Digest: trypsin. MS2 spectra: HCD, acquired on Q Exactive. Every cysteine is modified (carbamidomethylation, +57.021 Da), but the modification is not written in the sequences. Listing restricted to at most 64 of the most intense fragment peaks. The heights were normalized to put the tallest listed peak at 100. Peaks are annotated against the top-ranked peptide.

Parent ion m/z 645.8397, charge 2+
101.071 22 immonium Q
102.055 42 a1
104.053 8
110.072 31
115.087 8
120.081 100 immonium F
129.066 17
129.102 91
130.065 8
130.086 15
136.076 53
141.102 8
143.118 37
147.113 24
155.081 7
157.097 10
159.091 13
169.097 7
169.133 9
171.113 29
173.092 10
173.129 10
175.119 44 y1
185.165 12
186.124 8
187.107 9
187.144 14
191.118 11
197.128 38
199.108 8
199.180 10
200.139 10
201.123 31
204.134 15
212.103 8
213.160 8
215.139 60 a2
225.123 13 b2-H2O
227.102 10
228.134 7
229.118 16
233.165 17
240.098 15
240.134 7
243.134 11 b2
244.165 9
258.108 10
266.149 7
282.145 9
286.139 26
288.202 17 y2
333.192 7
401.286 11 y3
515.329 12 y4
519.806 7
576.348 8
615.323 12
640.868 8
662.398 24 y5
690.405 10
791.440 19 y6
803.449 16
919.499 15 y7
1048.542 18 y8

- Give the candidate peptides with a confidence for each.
  EIEQEFNIIR (prob. 99%)

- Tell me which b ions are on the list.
  b2.

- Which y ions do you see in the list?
  y1, y2, y3, y4, y5, y6, y7 and y8.